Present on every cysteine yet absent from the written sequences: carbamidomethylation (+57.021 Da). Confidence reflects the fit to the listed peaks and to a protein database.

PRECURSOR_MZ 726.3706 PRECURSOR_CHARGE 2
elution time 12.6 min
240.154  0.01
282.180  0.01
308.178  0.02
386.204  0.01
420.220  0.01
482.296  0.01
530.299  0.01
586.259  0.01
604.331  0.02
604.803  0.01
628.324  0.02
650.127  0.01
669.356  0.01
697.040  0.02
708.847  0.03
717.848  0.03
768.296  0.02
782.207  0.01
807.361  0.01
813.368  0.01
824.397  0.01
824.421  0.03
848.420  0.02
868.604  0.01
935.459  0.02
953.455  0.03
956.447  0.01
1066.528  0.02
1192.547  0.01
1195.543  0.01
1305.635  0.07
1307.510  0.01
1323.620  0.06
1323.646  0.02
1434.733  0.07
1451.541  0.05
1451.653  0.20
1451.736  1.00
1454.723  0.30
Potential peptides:
* KQEIEGYTQDLK (confidence 0.90)
Precursor mass error: -2.6 ppm | Explained intensity: 58% | Cleavages seen: 7 of 11 | Precursor neutral mass: 1450.727 Da
Assigned peaks:
mz,ion
386.204,b3
604.331,y5
628.324,b5
717.848,parent-17^2+
824.421,y7
848.420,b7
935.459,y8-18
953.455,y8
1066.528,y9
1192.547,b10
1305.635,b11
1323.646,y11
1451.736,parent

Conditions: Proteolysis: trypsin. Acquisition: CID on autoflex.